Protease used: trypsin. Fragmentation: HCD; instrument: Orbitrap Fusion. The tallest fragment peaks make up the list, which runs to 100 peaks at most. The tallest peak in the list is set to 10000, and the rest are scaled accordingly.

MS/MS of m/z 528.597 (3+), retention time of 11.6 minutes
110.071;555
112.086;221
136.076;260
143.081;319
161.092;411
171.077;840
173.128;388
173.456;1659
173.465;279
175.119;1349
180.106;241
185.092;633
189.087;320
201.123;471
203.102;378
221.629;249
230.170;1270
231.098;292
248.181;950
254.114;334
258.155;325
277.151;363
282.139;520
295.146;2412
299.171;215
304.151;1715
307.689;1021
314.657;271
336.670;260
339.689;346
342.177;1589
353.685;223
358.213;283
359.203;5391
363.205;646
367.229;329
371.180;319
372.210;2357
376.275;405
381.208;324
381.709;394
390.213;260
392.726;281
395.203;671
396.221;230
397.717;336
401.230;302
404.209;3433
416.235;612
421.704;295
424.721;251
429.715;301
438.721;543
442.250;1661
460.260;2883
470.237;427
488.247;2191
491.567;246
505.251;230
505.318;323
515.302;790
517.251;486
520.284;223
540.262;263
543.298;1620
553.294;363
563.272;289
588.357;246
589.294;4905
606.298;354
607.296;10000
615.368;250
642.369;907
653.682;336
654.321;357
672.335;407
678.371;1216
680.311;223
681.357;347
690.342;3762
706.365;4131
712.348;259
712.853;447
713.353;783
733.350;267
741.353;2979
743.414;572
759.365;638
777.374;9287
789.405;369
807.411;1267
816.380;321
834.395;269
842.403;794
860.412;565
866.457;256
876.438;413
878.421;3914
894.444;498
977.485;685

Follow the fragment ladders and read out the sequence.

With m/z 528.597 and charge 3+, the precursor has a neutral mass of 1582.769 Da.

y series, C-terminal end first, starting from the mass of water plus a proton (19.018):
y1 175.119: +156.101 = R
y3 359.203: +184.084 = a gap that fits P + S (order open)
y4 488.247: +129.044 = E
y5 589.294: +101.047 = T
y6 690.342: +101.048 = T
y7 777.374: +87.032 = S
y8 878.421: +101.047 = T
y9 977.485: +99.064 = V
Spacing between the final y ion and MH+: 606.29 = an unassigned stretch

In the b series, reading runs from the N-terminus and begins at a proton (1.007):
b2 460.260: +459.253 = a gap that fits E + T, or M + V, after taking off the terminal +229.16 (order open)
b3 607.296: +147.036 = M(+15.99)
b4 706.365: +99.069 = V
b5 807.411: +101.046 = T
b6 894.444: +87.033 = S

Result: [459.253 Da]M[Oxidation]VTSTTE[184.084 Da]R, incomplete where a mass is shown.

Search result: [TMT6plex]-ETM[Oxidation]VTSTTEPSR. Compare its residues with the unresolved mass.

The gap of 459.253 is [TMT6plex]-ET, calculated 459.253.
The gap of 184.084 is PS, calculated 184.085.
Calculated mass 1582.771 Da; observed 1582.769 Da.

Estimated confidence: 0.99
Fragment matches: R-NH3 immonium 112.086 | int. TS-CO 161.092 | int. TS-H2O 171.077 | int. VT-CO 173.128 | y1 175.119 | y3++ 180.106 | int. PS 185.092 | int. TS 189.087 | int. VT 201.123 | int. TT 203.102 | whole tag 230.170 | int. TE 231.098 | y6-H2O++ 336.670 | y3-NH3 342.177 | y3 359.203 | b2-H2O 442.250 | b2 460.260 | y4-H2O 470.237 | y4 488.247 | b3-CH4SO 543.298 | y5 589.294 | b3 607.296 | b4-CH4SO 642.369 | y6-H2O 672.335 | a4 678.371 | y6 690.342 | b4 706.365 | b5-CH4SO 743.414 | y7-H2O 759.365 | y7 777.374 | b5-H2O 789.405 | b5 807.411 | y8-H2O 860.412 | b6-H2O 876.438 | y8 878.421 | b6 894.444 | y9 977.485